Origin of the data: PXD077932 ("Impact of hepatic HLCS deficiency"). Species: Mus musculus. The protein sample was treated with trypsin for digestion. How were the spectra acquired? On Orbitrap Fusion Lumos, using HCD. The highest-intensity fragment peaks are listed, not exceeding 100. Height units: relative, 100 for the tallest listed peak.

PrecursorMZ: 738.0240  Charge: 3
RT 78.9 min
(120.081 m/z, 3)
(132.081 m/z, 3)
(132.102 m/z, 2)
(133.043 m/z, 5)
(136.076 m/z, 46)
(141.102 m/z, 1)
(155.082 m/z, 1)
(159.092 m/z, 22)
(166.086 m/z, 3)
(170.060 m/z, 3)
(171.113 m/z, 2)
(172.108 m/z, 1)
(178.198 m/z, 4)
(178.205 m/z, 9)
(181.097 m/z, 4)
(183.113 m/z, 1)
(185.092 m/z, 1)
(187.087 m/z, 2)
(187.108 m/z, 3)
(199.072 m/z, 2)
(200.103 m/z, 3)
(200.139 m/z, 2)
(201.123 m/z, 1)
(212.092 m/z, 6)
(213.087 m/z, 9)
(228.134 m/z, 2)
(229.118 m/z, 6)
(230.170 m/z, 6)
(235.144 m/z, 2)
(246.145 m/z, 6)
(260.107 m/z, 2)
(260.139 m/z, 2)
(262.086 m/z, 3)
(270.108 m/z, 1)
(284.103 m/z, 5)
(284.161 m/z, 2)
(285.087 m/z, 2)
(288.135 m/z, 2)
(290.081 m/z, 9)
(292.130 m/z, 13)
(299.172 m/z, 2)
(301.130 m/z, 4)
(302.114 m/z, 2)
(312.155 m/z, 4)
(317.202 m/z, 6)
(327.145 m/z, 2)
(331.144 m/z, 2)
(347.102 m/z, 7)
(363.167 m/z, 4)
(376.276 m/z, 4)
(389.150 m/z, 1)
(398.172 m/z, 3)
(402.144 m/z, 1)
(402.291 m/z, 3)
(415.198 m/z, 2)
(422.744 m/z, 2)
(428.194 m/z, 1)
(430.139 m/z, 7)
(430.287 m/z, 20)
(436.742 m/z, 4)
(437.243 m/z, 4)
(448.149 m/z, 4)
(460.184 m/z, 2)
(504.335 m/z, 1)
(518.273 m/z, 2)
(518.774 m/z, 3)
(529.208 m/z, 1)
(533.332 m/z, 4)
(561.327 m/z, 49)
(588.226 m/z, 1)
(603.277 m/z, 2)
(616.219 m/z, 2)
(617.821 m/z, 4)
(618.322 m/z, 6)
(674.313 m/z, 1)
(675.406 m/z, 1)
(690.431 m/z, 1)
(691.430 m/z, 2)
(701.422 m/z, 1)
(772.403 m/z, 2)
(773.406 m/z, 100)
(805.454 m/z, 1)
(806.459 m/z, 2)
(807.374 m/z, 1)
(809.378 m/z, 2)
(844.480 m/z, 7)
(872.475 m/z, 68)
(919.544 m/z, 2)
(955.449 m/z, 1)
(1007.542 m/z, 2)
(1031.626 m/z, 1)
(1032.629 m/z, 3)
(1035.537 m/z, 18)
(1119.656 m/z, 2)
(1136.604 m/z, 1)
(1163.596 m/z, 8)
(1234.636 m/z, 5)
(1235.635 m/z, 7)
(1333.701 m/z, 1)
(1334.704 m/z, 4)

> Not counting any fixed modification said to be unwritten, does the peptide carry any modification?
Yes, the peptide carries a TMT 6/10/11-plex tag on the N-terminus and carbamidomethylation on C11.

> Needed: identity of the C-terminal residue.
Leucine or isoleucine (L/I).

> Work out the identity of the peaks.
132.102 = y1 +L; 246.145 = y2 +N; 317.202 = b1 +[+229.1629]-S; 430.287 = b2 +L; 561.327 = b3 +M; 773.406 = b5 +PD; 872.475 = b6 +V; 1035.537 = b7 +Y; 1163.596 = b8 +Q; 1234.636 = b9 +A; 1333.701 = b10 +V; 228.134 = y2-H2O; 229.118 = y2-NH3; 415.198 = y3-NH3; 402.291 = a2; 533.332 = a3; 844.480 = a6; 1007.542 = a7; 171.113 = int(AV); 172.108 = int(QA-CO); 185.092 = int(PD-CO); 200.103 = int(QA); 213.087 = int(PD); 260.107 = int(VC[+57.0215]); 260.139 = int(TW-CO); 262.086 = int(C[+57.0215]E-CO); 288.135 = int(TW); 290.081 = int(C[+57.0215]E); 292.130 = int(YQ); 299.172 = int(QAV); 301.130 = int(WN); 312.155 = int(PDV); 331.144 = int(AVC[+57.0215]); 347.102 = int(C[+57.0215]EG); 363.167 = int(YQA); 389.150 = int(VC[+57.0215]E); 448.149 = int(C[+57.0215]EGT); 460.184 = int(AVC[+57.0215]E); 603.277 = int(PDVYQ); 674.313 = int(PDVYQA); 133.043 = imm C(cam); 136.076 = imm Y; 159.092 = imm W; 230.170 = tag ion; 1235.635 = b9 M+1

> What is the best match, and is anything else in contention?
[+229.1629]-SLMPDVYQAVC[+57.0215]EGTWNL
Assignment confidence: confident
Runners-up: none